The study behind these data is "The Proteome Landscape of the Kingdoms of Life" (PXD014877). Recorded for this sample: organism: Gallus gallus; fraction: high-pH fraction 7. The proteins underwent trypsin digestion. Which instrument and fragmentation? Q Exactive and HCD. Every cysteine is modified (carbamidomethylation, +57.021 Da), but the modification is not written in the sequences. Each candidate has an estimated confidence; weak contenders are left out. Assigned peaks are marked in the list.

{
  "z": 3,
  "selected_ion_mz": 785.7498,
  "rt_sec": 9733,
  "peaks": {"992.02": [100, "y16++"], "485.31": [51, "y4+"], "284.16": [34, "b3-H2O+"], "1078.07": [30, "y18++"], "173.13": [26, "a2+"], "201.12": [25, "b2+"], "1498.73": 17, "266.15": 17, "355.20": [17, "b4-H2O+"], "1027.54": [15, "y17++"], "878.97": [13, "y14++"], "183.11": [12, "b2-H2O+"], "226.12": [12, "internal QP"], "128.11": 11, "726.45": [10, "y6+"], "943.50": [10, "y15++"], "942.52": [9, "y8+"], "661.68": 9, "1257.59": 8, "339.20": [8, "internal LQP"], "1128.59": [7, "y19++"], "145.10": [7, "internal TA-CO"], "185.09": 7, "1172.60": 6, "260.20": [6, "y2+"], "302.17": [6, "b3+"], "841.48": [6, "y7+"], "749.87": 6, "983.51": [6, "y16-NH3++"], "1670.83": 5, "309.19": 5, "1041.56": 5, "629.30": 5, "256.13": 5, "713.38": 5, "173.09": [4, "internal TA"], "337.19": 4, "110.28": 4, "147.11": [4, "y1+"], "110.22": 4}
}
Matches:
1. VTTAPEFRPWEVTDLQPQLK: 99%
Modified residues: none
Chemical formula: C108H167N27O32
Theoretical neutral mass: 2354.2270 Da
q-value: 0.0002
Measured neutral mass: 2354.228 Da
Termini: one end was not made by the enzyme